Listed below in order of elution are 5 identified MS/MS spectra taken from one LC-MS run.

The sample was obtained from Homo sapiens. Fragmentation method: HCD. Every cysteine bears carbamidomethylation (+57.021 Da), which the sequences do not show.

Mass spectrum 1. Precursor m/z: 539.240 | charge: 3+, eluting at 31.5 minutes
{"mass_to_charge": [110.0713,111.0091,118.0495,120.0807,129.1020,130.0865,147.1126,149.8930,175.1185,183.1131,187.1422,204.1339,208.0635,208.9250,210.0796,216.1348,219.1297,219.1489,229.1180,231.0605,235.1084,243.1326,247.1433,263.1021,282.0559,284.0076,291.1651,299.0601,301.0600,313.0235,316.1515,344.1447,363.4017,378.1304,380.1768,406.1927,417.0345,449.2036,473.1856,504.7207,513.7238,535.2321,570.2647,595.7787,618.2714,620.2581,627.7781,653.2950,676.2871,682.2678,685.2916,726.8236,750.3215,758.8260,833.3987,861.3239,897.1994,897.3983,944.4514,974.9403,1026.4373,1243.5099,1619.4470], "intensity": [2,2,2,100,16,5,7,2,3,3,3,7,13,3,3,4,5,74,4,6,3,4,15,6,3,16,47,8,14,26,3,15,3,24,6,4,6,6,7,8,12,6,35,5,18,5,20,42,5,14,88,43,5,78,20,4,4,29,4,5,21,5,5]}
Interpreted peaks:
  120.08 Imm-F
  685.29 y12^2
  758.83 y13^2
  219.15 a2
  291.17 y3
  726.82 y13-CH4SO^2
  653.30 y12-CH4SO^2
  570.26 y10^2
  897.40 y8
  378.13 int. FDD
  1026.44 y9
  627.78 y11^2
  833.40 y8-CH4SO
  618.27 y6-CH4SO
  129.10 y1-H2O
  344.14 int. DDL
  247.14 b2
  682.27 y6
  513.72 y9^2
  504.72 y9-H2O^2
  147.11 y1
  204.13 y2
  473.19 int. DDLE
  449.20 y8^2
  535.23 y5
  231.06 int. DD
  263.10 int. FD
  595.78 y11-CH4SO^2
  130.09 y1-NH3
  676.29 y12-H2O^2
  406.19 y4
  216.13 int. SK
  229.12 int. DL
  243.13 int. LE
  235.11 int. FD-CO
First choice: VFDDLESKM(+15.99)EDSGK
Posterior probability: 99%
Other contenders: n/a
PTMs: oxidation on M9
Taxon: Homo sapiens
Observed mass: 1614.698 Da

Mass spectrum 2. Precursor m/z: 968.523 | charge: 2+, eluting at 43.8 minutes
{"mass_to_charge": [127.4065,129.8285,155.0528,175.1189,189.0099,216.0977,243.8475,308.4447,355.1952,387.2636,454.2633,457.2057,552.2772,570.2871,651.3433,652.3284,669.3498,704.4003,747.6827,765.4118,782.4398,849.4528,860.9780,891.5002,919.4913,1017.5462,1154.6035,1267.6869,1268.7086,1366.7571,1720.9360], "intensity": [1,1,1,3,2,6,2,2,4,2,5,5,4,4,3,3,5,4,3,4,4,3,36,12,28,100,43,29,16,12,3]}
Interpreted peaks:
  1017.55 y9
  1154.60 y10
  860.98 y16^2
  1267.69 y11
  919.49 b9
  891.50 a9
  1366.76 y12
  216.10 b2
  669.35 b7
  454.26 int. PSGIV
  457.21 b5
  552.28 b6-H2O
  570.29 b6
  782.44 b8
  765.41 b8-NH3
  355.20 int. PSGI
  652.33 b7-NH3
  1720.94 y16
  175.12 y1
  849.45 y7
  651.34 b7-H2O
First choice: TNPSGIVLHPAGYQNVLR
Posterior probability: 90%
Other contenders: n/a
PTMs: none
Taxon: Homo sapiens
Observed mass: 1935.031 Da

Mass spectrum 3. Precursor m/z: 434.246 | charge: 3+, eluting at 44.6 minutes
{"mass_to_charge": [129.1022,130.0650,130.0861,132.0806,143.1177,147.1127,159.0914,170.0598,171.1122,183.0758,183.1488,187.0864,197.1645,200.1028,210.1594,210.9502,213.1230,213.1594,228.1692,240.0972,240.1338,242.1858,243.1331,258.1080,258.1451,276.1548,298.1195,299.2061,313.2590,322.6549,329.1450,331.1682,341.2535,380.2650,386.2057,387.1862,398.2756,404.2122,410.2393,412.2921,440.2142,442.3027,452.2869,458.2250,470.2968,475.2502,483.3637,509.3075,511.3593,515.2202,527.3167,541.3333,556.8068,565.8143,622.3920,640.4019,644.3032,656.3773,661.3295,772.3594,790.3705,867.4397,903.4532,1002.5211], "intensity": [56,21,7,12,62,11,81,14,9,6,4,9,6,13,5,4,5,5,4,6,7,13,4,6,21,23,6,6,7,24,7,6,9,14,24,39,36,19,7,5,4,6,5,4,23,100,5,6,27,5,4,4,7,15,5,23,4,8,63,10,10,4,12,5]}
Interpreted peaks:
  475.25 y4
  159.09 Imm-W
  661.33 y5
  143.12 a1
  129.10 y1-H2O
  387.19 y3-NH3
  398.28 b3
  511.36 b4
  386.21 y3-H2O
  322.65 y5-NH3^2
  470.30 int. KVLE
  276.15 y2
  640.40 b5
  258.15 y2-H2O
  404.21 y3
  565.81 y9^2
  380.27 b3-H2O
  200.10 int. AQ
  903.45 y7
  147.11 y1
  790.37 y6
  772.36 y6-H2O
  341.25 int. KVL
  171.11 b1
  329.15 int. AQE
  556.81 y9-H2O^2
  130.09 y1-NH3
  240.10 int. QE-H2O
  299.21 b2
  331.17 y5^2
  258.11 int. QE
  622.39 b5-H2O
  1002.52 y8
  515.22 int. EWAQ
  483.36 a4
  213.16 int. VL
  243.13 int. LE
  228.17 int. KV
  458.23 y4-NH3
  644.30 y5-NH3
First choice: (+42.01)-KKVLEWAQEK
Posterior probability: 99%
Other contenders: n/a
PTMs: acetylation on the N-terminus
Taxon: Homo sapiens
Observed mass: 1299.716 Da

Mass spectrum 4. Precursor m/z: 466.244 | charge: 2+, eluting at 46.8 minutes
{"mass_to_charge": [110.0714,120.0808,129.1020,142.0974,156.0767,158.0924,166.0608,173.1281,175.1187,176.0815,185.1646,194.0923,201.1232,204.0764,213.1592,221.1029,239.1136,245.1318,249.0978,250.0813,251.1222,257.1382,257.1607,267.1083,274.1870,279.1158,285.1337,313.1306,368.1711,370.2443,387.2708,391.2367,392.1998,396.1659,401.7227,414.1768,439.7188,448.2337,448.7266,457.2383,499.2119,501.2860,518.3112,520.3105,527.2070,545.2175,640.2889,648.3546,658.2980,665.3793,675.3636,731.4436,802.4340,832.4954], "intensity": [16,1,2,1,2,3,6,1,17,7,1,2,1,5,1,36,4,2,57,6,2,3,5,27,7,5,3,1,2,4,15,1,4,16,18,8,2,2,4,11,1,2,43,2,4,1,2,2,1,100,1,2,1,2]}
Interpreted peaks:
  665.38 y5
  249.10 b2-H2O
  518.31 y4
  267.11 b2
  401.72 y6^2
  175.12 y1
  396.17 b3-H2O
  110.07 Imm-H
  387.27 y3
  457.24 parent-H2O^2
  414.18 b3
  274.19 y2
  279.12 int. FM
  257.16 y2-NH3
  392.20 int. FML
  527.21 b4-H2O
  239.11 a2
  370.24 y3-NH3
  285.13 int. HF
  158.09 y1-NH3
  257.14 int. HF-CO
  648.35 y5-NH3
  251.12 int. FM-CO
  245.13 int. ML
  640.29 b5-H2O
  501.29 y4-NH3
  120.08 Imm-F
  213.16 int. LV
  185.16 int. LV-CO
  658.30 b5
  802.43 y6
  545.22 b4
First choice: EHFMLVR
Posterior probability: 99%
Other contenders: n/a
PTMs: none
Taxon: Homo sapiens
Observed mass: 930.473 Da

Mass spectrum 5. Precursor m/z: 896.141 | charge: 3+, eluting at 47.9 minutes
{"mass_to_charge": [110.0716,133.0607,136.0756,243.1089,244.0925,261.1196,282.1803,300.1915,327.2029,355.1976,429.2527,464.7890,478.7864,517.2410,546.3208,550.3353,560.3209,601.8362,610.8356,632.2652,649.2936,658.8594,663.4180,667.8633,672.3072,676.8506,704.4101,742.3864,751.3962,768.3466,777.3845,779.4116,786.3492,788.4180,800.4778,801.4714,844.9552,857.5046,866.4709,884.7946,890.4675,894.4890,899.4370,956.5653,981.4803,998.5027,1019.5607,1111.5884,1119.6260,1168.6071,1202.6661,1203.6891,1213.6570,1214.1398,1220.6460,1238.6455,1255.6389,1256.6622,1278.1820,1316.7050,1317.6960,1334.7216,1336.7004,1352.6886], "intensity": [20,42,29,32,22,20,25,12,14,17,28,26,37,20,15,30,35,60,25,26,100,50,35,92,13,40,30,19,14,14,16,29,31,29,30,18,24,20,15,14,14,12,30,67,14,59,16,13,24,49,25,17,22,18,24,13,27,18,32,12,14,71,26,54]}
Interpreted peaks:
  649.29 y6
  667.86 b12^2
  1334.72 b12
  956.57 b9
  601.84 b11-H2O^2
  998.50 y9
  1352.69 y13
  658.86 b12-H2O^2
  1168.61 y11
  133.06 y1
  676.85 y13^2
  478.79 b9^2
  663.42 b6
  560.32 b10^2
  243.11 y2-H2O
  786.35 y7
  800.48 b7
  550.34 b5
  899.44 y8
  779.41 b15-H2O^2
  788.42 b15^2
  136.08 Imm-Y
  429.25 b8^2
  1255.64 y12
  632.27 y6-NH3
  1202.67 b11-H2O
  282.18 b3-H2O
  610.84 b11^2
  844.96 b16^2
  1119.63 b10
  1213.66 b23^2
  244.09 y2-NH3
  261.12 y2
  857.50 b8
  517.24 int. PAGYQ
  110.07 Imm-H
  355.20 int. PSGI
  1019.56 b19^2
  1317.70 b12-NH3
  890.47 parent-NH3^3
  981.48 y9-NH3
  751.40 b14-NH3^2
  1111.59 y10
  1316.71 b12-H2O
  300.19 b3
  894.49 b17^2
First choice: LSVLHIHGVYTNPSGIVLHPAGYQN
Posterior probability: 99%
Other contenders: n/a
PTMs: none
Taxon: Homo sapiens
Observed mass: 2685.401 Da